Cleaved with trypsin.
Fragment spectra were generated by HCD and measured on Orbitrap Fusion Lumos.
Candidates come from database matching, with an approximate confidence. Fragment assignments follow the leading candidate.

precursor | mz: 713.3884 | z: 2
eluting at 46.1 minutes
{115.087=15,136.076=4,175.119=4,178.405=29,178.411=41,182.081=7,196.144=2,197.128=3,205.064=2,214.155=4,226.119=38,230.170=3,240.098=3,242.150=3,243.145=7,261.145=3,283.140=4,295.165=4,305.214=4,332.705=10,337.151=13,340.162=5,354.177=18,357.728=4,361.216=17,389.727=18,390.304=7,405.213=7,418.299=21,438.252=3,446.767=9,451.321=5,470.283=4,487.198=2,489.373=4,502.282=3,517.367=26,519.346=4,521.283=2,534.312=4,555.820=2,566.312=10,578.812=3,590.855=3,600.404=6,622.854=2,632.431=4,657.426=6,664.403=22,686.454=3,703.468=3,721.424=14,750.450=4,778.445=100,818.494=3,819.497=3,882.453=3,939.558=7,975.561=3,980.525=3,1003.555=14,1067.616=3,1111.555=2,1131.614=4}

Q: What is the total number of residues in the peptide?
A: The peptide is 10 residues long.

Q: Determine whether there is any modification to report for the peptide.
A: Affirmative: a TMTpro tag on the N-terminus and oxidation on M3.

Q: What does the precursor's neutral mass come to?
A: Computed: 1424.762 Da. Method: (m/z − 1.00728) × 2.

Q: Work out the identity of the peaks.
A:
136.08 imm. Y
182.08 y1
283.14 internal GPQ
295.17 y2
305.21 tag ion
340.16 internal GGPQ
354.18 internal PQQ
390.30 a1
405.21 y3-H2O
418.30 b1
489.37 a2
517.37 b2
600.40 b3-CH4SO
657.43 b4-CH4SO
664.40 b3
721.42 b4
750.45 a5
778.45 b5
939.56 b7-CH4SO
975.56 a7
1003.56 b7
1067.62 b8-CH4SO
1131.61 b8

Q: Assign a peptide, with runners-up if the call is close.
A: {"[+304.2071]-LVM[+15.9949]GGPQQLY": 0.99}

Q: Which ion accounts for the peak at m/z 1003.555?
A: Ion: b7. m/z: 1003.555. Corresponds to the first 7 residues (LVMGGPQ), charge 1+.

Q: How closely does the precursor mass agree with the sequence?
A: The m/z calculates to 713.3902, so the error is -2.5 ppm.

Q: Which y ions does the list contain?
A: y1 and y2.